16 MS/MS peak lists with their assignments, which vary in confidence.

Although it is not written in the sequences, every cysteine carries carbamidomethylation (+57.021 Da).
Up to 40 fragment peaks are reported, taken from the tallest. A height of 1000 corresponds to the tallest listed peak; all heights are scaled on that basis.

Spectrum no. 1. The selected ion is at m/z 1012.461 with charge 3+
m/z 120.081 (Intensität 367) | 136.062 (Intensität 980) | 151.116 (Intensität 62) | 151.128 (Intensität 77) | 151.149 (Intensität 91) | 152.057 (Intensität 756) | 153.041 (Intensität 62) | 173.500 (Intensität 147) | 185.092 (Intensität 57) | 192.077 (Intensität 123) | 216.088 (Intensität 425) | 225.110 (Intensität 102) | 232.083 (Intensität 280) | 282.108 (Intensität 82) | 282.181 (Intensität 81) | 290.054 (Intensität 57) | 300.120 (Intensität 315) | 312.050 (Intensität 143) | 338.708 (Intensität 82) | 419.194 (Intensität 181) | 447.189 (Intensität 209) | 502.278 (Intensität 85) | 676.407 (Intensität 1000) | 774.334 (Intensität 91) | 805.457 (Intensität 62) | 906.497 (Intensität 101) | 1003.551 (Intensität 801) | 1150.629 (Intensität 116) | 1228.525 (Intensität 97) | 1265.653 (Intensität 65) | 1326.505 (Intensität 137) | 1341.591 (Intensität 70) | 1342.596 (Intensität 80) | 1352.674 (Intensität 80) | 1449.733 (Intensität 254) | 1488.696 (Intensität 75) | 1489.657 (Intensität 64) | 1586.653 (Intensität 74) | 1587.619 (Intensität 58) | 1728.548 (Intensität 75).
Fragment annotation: none made
Proposed sequence: no reliable match
Neutral mass: 3034.361 Da

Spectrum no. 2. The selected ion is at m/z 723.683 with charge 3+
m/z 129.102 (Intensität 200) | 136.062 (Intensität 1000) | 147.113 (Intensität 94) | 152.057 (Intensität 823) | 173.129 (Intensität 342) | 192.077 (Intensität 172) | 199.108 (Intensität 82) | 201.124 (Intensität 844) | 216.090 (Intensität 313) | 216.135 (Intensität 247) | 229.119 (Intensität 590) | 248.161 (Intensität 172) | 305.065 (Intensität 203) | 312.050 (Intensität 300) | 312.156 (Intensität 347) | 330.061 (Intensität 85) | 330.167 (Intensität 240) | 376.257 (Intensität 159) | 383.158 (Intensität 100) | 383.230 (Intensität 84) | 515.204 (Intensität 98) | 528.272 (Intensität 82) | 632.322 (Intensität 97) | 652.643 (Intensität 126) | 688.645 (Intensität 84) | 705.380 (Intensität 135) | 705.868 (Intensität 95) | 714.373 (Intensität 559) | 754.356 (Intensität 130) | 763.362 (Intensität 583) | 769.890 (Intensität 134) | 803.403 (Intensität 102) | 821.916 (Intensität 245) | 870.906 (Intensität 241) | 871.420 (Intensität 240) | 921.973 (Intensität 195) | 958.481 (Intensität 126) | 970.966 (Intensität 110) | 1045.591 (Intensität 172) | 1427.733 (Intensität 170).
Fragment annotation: none made
Proposed sequence: not identified
Neutral mass: 2168.027 Da

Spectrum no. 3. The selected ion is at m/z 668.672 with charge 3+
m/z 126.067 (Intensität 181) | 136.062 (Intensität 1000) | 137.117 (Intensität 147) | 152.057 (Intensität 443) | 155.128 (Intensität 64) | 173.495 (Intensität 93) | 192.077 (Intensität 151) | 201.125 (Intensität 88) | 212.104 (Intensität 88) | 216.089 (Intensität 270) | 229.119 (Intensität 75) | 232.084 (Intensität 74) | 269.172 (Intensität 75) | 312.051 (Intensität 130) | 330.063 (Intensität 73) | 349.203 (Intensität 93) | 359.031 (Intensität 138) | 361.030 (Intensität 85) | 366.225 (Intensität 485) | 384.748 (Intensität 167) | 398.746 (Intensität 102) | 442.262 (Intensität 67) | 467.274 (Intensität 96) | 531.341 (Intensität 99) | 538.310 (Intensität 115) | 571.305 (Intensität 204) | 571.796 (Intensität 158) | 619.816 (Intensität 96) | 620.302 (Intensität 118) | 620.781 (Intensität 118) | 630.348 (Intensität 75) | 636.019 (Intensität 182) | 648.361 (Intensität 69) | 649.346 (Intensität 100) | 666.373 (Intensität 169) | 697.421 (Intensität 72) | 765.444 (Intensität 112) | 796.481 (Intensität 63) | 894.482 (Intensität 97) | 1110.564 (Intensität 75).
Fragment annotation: [(155.128, "y1"), (269.172, "y2"), (366.225, "y3"), (467.274, "y4"), (538.310, "y5"), (666.373, "y6"), (765.444, "y7"), (229.119, "b2"), (531.341, "b4"), (620.302, "b10^2"), (137.117, "y1-H2O"), (349.203, "y3-NH3"), (648.361, "y6-H2O"), (649.346, "y6-NH3"), (697.421, "b6-H3PO4"), (796.481, "b7-H3PO4"), (398.746, "b7-H3PO4^2"), (442.262, "b8-H3PO4^2"), (571.305, "b10-H3PO4^2"), (201.125, "a2"), (636.019, "parent-H3PO4^3"), (212.104, "int PN")]
Proposed sequence: VER(+10.01)K(+8.01)PS(+79.97)VSEEVQATPNK(+8.01)
Assignment confidence: good
Theoretical neutral mass: 2002.9935 Da | Matched intensity: 44% | Neutral mass: 2002.994 Da

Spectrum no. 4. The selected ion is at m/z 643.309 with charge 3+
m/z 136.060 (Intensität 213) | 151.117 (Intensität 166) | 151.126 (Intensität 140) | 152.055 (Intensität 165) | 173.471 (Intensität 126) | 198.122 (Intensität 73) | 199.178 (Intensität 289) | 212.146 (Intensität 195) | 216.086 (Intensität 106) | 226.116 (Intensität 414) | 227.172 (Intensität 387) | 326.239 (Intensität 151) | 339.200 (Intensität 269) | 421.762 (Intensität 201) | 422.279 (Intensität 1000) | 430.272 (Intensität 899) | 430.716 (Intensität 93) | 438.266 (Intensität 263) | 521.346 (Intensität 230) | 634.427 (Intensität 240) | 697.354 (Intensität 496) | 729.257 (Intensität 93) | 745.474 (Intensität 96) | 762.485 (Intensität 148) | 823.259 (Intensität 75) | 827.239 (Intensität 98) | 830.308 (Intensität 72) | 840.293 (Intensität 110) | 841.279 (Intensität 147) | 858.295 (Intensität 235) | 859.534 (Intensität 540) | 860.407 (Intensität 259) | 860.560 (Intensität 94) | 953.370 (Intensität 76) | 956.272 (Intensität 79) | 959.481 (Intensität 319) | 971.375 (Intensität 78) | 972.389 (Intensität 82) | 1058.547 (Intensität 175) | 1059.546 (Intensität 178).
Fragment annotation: [(212.146, "y2"), (422.279, "y4"), (521.346, "y5"), (634.427, "y6"), (762.485, "y7"), (859.534, "y8"), (430.272, "y8^2"), (827.239, "b7"), (956.272, "b8"), (421.762, "y8-NH3^2"), (729.257, "b7-H3PO4"), (858.295, "b8-H3PO4"), (971.375, "b9-H3PO4"), (198.122, "int PQ-CO"), (226.116, "int PQ"), (339.200, "int IPQ"), (438.266, "int PQLV"), (972.389, "b9-H3PO4 iso1")]
Proposed sequence: ATNES(+79.97)EDEIPQLVPIGK(+8.01)
Assignment confidence: fair
Alternative assignments: AT(+79.97)NESEDEIPQLVPIGK(+8.01) - speculative
Neutral mass: 1926.905 Da

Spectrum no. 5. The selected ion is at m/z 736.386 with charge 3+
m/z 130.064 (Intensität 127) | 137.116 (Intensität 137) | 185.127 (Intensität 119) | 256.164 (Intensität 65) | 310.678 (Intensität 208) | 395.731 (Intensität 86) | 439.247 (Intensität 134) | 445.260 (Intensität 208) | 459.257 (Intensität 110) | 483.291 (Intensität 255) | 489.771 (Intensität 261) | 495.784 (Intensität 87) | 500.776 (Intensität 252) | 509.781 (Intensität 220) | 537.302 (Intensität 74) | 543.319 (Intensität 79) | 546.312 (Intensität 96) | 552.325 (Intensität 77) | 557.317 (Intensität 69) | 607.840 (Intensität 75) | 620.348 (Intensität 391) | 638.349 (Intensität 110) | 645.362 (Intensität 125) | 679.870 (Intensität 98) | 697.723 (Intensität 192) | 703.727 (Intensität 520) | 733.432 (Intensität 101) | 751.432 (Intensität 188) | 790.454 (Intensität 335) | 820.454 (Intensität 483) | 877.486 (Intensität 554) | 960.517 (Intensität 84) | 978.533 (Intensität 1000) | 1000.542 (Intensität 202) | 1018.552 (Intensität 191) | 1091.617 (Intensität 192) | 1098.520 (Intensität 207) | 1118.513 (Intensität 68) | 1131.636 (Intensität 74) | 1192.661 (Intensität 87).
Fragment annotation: [(185.127, "y1"), (256.164, "y2"), (483.291, "y4"), (620.348, "y5"), (310.678, "y5^2"), (733.432, "y6"), (790.454, "y7"), (395.731, "y7^2"), (877.486, "y8"), (439.247, "y8^2"), (978.533, "y9"), (489.771, "y9^2"), (1091.617, "y10"), (546.312, "y10^2"), (1192.661, "y11"), (645.362, "y12^2"), (537.302, "b4"), (638.349, "b5"), (751.432, "b6"), (960.517, "y9-H2O"), (679.870, "y13-H3PO4^2"), (820.454, "b7-H3PO4"), (459.257, "b8-H3PO4^2"), (1018.552, "b9-H3PO4"), (1098.520, "b9-H2O"), (509.781, "b9-H3PO4^2"), (1131.636, "b10-H3PO4"), (703.727, "parent-H3PO4^3")]
Proposed sequence: LR(+10.01)EQTLS(+79.97)PTITSGLHNIAR(+10.01)
Assignment confidence: firm
Theoretical neutral mass: 2206.1374 Da | Matched intensity: 80% | Neutral mass: 2206.136 Da

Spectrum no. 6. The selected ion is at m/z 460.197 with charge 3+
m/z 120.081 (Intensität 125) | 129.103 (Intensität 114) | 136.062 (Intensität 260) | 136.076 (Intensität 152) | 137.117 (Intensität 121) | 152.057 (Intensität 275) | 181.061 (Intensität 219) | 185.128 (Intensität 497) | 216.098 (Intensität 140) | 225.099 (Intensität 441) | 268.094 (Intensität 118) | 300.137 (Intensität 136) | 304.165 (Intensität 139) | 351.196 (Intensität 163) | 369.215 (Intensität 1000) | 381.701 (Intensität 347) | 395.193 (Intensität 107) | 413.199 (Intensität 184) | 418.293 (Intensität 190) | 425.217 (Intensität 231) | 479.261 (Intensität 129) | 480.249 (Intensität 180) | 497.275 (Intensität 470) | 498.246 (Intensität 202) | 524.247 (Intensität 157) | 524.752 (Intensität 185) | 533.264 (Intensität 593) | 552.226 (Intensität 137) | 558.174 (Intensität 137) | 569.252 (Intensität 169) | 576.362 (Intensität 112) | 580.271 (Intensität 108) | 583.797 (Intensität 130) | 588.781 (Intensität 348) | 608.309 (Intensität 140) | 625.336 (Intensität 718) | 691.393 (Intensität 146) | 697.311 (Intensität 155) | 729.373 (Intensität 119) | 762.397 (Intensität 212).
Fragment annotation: [(185.128, "y1"), (369.215, "y3"), (497.275, "y4"), (625.336, "y5"), (762.397, "y6"), (381.701, "y6^2"), (425.217, "y7^2"), (216.098, "b2"), (479.261, "y4-H2O"), (480.249, "y4-NH3"), (608.309, "y5-NH3"), (304.165, "y5-H2O^2"), (533.264, "y9-H3PO4^2"), (225.099, "int SH"), (120.081, "immonium F")]
Proposed sequence: SQS(+79.97)FSHQQPSR(+10.01)
Assignment confidence: good
Theoretical neutral mass: 1377.5702 Da | Matched intensity: 56% | Neutral mass: 1377.569 Da

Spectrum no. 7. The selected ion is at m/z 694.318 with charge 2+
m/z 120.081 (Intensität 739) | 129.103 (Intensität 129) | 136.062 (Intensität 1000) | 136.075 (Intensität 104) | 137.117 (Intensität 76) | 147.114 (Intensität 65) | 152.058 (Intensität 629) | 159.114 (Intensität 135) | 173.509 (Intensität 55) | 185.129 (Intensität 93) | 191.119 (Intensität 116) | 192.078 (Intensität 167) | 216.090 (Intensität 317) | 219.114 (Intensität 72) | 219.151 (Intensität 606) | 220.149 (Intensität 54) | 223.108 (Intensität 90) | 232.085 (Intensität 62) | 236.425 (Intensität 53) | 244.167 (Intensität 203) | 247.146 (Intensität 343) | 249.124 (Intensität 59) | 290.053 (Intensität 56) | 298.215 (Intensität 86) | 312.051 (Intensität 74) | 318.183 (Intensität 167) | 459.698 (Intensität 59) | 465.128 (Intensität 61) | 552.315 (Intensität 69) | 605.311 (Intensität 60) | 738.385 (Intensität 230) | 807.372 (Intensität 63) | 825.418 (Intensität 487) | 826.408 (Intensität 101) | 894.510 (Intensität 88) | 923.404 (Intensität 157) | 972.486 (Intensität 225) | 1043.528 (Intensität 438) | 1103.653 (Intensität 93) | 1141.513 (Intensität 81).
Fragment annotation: [(185.129, "y1"), (298.215, "y2"), (1141.513, "y10"), (247.146, "b2"), (318.183, "b3"), (552.315, "y5-H3PO4"), (738.385, "y7-H3PO4"), (825.418, "y8-H3PO4"), (972.486, "y9-H3PO4"), (1043.528, "y10-H3PO4"), (219.151, "a2"), (191.119, "int AF-CO"), (219.114, "int AF"), (120.081, "immonium F"), (826.408, "y8-H3PO4 iso1")]
Proposed sequence: FVAFSGEGQS(+79.97)LR(+10.01)
Assignment confidence: firm
Theoretical neutral mass: 1386.6209 Da | Matched intensity: 50% | Neutral mass: 1386.621 Da

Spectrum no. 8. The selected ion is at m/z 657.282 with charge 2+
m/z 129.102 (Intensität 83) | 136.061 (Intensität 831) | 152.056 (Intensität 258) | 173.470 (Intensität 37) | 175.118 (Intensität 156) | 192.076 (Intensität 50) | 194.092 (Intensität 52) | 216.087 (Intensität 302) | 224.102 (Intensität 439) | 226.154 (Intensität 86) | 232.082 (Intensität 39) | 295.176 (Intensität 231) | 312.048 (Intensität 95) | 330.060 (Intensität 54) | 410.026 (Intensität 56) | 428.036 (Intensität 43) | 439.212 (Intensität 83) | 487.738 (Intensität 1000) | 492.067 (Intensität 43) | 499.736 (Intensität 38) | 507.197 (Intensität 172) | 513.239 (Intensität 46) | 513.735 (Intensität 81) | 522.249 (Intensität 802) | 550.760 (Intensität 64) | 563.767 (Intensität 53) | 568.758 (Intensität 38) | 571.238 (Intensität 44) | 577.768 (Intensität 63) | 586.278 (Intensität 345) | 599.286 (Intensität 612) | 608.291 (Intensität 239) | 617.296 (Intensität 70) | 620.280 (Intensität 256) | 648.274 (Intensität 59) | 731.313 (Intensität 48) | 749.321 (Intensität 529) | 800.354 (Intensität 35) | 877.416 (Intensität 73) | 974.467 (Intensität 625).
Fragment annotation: [(175.118, "y1"), (507.197, "y4"), (620.280, "y5"), (749.321, "y6"), (877.416, "y7"), (439.212, "y7^2"), (974.467, "y8"), (487.738, "y8^2"), (571.238, "y9^2"), (731.313, "y6-H2O"), (522.249, "y9-H3PO4^2"), (608.291, "parent-H3PO4^2"), (648.274, "parent-H2O^2"), (226.154, "int PK")]
Proposed sequence: ATS(+79.97)PKELGCDR
Assignment confidence: firm
Theoretical neutral mass: 1312.5483 Da | Matched intensity: 51% | Neutral mass: 1312.549 Da

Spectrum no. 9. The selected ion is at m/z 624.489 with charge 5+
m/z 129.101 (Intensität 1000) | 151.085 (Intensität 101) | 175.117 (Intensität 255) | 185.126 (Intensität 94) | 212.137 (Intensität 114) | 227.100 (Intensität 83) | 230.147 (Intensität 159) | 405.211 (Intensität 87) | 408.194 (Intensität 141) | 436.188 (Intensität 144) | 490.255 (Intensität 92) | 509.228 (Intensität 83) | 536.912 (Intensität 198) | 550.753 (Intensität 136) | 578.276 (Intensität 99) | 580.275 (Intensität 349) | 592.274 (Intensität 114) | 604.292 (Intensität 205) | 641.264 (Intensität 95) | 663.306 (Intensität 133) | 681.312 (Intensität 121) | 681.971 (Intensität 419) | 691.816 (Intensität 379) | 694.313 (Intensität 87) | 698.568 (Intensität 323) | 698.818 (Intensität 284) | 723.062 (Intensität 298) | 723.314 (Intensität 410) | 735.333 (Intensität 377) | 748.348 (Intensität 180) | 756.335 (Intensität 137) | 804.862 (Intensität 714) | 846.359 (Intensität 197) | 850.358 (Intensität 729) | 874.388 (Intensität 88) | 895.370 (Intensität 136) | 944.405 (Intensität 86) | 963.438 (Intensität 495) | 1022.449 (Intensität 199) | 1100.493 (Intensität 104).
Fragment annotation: none made
Proposed sequence: no reliable match
Neutral mass: 3117.409 Da

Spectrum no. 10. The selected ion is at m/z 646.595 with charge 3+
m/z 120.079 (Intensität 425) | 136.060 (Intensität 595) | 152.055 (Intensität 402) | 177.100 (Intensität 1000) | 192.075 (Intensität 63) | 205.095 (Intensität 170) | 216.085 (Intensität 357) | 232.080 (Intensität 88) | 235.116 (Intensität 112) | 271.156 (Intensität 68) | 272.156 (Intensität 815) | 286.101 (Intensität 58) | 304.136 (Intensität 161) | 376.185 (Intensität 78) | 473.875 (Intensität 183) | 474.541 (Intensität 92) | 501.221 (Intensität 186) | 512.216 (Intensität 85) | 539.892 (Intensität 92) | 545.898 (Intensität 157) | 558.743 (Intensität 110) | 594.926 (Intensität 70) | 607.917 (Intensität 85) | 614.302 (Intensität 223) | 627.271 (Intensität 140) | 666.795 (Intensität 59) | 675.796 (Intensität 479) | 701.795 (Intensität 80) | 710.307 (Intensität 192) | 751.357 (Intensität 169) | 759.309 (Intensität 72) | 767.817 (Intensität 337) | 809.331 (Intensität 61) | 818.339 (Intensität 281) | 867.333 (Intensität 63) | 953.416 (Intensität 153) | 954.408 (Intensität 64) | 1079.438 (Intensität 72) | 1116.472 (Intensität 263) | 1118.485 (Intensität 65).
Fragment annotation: [(272.156, "y2"), (501.221, "y4"), (614.302, "y5"), (751.357, "y6"), (376.185, "y6^2"), (953.416, "y8"), (1116.472, "y9"), (558.743, "y9^2"), (627.271, "y10^2"), (675.796, "y11^2"), (867.333, "y14^2"), (205.095, "b2"), (666.795, "y11-H2O^2"), (710.307, "y12-H3PO4^2"), (767.817, "y13-H3PO4^2"), (818.339, "y14-H3PO4^2"), (177.100, "a2"), (235.116, "int PH"), (120.079, "immonium F"), (954.408, "y8 iso1")]
Proposed sequence: GFTDS(+79.97)PHYSDHLNDSR(+10.01)
Assignment confidence: firm
Theoretical neutral mass: 1936.7617 Da | Matched intensity: 65% | Neutral mass: 1936.763 Da

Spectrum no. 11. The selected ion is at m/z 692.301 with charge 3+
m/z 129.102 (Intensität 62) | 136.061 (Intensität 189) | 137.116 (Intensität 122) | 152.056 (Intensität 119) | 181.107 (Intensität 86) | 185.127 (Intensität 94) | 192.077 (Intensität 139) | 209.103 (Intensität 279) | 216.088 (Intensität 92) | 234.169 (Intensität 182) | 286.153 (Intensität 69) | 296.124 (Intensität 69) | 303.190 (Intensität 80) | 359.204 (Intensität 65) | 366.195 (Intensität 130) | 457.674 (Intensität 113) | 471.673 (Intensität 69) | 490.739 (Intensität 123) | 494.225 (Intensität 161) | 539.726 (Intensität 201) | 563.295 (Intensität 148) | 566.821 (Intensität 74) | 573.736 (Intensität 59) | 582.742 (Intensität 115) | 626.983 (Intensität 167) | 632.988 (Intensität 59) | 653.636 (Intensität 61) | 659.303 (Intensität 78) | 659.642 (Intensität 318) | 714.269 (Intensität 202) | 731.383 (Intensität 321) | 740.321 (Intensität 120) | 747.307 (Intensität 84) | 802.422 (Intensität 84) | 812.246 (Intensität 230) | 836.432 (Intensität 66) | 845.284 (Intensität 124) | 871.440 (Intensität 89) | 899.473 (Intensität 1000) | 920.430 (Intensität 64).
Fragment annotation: [(185.127, "y1"), (563.295, "y5"), (731.383, "y7"), (366.195, "y7^2"), (802.422, "y8"), (899.473, "y9"), (566.821, "y11^2"), (209.103, "b2"), (920.430, "y18-H3PO4^2"), (845.284, "b8-H3PO4"), (471.673, "b9-H3PO4^2"), (539.726, "b10-H3PO4^2"), (181.107, "a2"), (659.642, "parent-H3PO4^3"), (234.169, "int PK(+8.01)")]
Proposed sequence: HASSS(+79.97)PES(+79.97)PK(+8.01)PAPAPGSHR(+10.01)
Assignment confidence: tentative
Alternative assignments: HASS(+79.97)SPES(+79.97)PK(+8.01)PAPAPGSHR(+10.01) - speculative; HAS(+79.97)SSPES(+79.97)PK(+8.01)PAPAPGSHR(+10.01) - speculative; HASS(+79.97)S(+79.97)PESPK(+8.01)PAPAPGSHR(+10.01) - speculative
Neutral mass: 2073.881 Da

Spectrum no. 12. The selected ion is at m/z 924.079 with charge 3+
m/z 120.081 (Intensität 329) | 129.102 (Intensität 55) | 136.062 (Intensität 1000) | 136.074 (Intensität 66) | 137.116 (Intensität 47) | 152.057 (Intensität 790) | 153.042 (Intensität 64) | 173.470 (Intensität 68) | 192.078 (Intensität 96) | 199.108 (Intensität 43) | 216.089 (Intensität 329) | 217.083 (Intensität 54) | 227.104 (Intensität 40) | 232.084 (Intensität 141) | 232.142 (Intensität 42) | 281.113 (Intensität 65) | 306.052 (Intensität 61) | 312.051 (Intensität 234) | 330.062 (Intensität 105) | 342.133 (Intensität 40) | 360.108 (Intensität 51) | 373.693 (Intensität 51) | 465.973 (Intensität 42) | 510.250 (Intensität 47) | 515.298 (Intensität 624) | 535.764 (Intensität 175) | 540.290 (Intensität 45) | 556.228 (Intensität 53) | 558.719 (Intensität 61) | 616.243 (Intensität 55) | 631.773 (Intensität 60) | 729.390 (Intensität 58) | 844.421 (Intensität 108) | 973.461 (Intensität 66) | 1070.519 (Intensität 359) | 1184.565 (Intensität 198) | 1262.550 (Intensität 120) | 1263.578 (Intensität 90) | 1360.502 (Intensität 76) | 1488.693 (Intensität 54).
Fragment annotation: none made
Proposed sequence: unidentified
Neutral mass: 2769.215 Da

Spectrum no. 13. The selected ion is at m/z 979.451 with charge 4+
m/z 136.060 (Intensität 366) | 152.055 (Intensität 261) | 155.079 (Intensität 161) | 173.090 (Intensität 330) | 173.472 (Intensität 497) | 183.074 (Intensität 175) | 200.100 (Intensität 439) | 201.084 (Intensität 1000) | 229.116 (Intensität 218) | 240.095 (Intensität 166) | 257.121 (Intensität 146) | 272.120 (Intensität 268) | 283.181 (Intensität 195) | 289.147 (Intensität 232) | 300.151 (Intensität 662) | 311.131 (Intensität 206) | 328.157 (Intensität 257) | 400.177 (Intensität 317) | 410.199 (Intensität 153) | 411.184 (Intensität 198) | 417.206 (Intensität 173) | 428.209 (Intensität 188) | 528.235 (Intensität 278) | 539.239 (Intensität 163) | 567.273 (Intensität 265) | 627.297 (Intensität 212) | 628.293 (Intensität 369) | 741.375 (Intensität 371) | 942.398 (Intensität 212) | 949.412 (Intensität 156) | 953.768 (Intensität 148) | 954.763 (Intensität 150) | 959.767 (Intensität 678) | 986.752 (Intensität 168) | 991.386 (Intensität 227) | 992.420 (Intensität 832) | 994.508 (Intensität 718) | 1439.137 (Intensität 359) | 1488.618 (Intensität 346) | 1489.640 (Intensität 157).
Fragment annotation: none made
Proposed sequence: not identified
Neutral mass: 3913.775 Da

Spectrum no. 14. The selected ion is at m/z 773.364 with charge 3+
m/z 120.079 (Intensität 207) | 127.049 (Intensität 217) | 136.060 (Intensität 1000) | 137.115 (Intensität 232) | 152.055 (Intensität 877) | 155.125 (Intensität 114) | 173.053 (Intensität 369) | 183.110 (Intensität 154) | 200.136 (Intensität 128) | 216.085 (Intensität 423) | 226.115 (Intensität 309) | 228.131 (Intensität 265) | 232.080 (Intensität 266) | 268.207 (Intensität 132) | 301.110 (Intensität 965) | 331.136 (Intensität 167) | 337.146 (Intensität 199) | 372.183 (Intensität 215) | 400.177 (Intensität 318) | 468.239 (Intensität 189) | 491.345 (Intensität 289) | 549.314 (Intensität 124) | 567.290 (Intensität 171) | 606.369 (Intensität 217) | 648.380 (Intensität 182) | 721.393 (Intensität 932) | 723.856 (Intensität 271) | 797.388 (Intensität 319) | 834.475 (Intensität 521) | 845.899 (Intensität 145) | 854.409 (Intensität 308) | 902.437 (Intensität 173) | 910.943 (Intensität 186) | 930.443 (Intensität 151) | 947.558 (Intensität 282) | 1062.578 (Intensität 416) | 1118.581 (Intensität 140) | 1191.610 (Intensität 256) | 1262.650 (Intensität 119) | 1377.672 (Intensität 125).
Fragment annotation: [(155.125, "y1"), (268.207, "y2"), (491.345, "y4"), (606.369, "y5"), (721.393, "y6"), (834.475, "y7"), (947.558, "y8"), (1062.578, "y9"), (1191.610, "y10"), (1262.650, "y11"), (1377.672, "y12"), (173.053, "b2"), (301.110, "b3"), (400.177, "b4"), (137.115, "y1-H2O"), (723.856, "y13-H3PO4^2"), (797.388, "y14-H3PO4^2"), (854.409, "y15-H3PO4^2"), (910.943, "y16-H3PO4^2"), (372.183, "a4"), (200.136, "int QV-CO"), (228.131, "int QV"), (120.079, "immonium F")]
Proposed sequence: GDQVLNFS(+79.97)DAEDLIDDSK(+8.01)LK(+8.01)
Assignment confidence: firm
Theoretical neutral mass: 2317.0698 Da | Matched intensity: 60% | Neutral mass: 2317.070 Da

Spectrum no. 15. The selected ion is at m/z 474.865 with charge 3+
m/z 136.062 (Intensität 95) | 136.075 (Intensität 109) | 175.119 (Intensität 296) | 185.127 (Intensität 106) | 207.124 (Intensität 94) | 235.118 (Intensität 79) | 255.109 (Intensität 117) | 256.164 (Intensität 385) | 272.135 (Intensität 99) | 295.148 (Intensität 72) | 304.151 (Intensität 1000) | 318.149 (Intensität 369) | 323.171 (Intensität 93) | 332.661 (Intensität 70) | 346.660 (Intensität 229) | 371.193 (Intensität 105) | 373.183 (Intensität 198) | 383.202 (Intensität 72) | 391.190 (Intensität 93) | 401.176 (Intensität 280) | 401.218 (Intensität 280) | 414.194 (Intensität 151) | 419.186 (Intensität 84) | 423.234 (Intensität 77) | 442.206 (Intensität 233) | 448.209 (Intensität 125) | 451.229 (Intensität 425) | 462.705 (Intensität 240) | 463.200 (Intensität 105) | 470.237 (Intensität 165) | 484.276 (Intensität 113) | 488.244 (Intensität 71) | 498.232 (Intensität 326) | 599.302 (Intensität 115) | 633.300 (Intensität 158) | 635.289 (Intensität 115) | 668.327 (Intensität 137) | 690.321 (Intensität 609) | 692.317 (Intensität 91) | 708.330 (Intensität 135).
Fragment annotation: [(175.119, "y1"), (401.218, "y3"), (272.135, "b2"), (401.176, "b3"), (498.232, "b4"), (635.289, "b5"), (318.149, "b5^2"), (692.317, "b6"), (346.660, "b6^2"), (383.202, "y3-H2O"), (470.237, "y4-H3PO4"), (633.300, "y5-H3PO4"), (690.321, "y6-H3PO4"), (414.194, "y7-H3PO4^2"), (255.109, "b2-NH3"), (419.186, "b7-H2O^2"), (462.705, "b8-H3PO4^2"), (373.183, "a3"), (442.206, "parent-H3PO4^3"), (207.124, "int PH-CO"), (235.118, "int PH"), (136.075, "immonium Y"), (463.200, "b8-H3PO4^2 iso1")]
Proposed sequence: DREPHGYS(+79.97)PER
Assignment confidence: firm
Theoretical neutral mass: 1421.5725 Da | Matched intensity: 58% | Neutral mass: 1421.573 Da

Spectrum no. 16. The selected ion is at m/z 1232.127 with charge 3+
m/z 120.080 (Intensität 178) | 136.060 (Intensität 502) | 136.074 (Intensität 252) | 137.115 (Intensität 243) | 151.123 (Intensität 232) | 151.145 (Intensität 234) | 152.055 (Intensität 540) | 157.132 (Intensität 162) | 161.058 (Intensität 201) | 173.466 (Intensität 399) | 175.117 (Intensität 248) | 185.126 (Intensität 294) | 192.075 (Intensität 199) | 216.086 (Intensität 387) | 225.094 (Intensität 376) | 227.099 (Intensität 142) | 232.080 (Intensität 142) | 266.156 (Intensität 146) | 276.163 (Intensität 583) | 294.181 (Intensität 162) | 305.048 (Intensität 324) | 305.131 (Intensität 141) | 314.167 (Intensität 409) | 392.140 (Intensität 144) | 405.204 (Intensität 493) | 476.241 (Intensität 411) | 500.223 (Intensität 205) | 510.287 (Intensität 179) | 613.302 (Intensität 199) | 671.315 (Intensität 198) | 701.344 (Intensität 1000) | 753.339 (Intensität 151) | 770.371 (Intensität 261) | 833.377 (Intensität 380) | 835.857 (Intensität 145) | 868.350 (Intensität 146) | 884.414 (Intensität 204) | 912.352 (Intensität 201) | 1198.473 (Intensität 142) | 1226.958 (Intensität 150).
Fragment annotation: none made
Proposed sequence: unidentified
Neutral mass: 3693.359 Da

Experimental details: The sample was prepared from Homo sapiens. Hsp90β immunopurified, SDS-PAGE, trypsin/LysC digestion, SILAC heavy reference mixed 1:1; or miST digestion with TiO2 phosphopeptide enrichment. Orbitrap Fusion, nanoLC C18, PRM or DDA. Acquired on Orbitrap Fusion.